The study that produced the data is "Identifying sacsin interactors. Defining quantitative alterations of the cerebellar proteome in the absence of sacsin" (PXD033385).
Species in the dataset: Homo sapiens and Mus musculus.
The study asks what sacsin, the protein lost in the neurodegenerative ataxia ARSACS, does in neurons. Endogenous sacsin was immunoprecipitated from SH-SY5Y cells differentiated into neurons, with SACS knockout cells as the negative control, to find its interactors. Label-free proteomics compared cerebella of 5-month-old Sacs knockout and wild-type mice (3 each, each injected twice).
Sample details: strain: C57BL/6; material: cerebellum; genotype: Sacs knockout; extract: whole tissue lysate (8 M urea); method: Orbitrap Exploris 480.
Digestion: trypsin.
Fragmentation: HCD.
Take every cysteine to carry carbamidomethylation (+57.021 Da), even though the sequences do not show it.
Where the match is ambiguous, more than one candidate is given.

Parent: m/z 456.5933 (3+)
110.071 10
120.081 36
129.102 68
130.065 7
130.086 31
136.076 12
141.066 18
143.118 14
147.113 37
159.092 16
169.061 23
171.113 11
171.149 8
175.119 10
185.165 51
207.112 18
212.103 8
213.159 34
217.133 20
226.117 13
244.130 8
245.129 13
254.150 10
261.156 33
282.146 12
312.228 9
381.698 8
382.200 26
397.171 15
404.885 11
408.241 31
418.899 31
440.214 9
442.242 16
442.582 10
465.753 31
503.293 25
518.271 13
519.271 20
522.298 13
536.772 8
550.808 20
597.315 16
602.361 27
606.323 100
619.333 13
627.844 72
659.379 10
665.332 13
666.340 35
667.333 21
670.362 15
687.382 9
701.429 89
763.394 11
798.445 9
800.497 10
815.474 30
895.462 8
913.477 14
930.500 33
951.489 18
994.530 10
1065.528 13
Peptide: LAT[-18.0106]GLDGVRIENK (very likely, 90%)
PTMs: dehydration on T3; Molecular formula: C59H102N18O19; Theoretical neutral mass: 1366.7569 Da; Error: +0.9 ppm; Share of listed intensity explained: 36%; Cleavages seen: 8 of 12; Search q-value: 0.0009; From protein: Opioid binding protein/cell adhesion molecule-like (Opcml, G5E8G3); Protein's organism: Mus musculus
Explained peaks:
147.113  y1+ +K
261.156  y2+ +N
659.379  y5+ +RIE
815.474  y7+ +GV
408.241  y7++
930.500  y8+ +D
465.753  y8++
522.298  y9++ +L
550.808  y10++ +G
627.844  y12++ +AT[-18.0106]
418.899  y12+++
129.102  y1-H2O+
130.086  y1-NH3+
244.130  y2-NH3+
798.445  y7-NH3+
913.477  y8-NH3+
619.333  y12-NH3++
212.103  internal-AT[-18.0106]G
254.150  internal-T[-18.0106]GL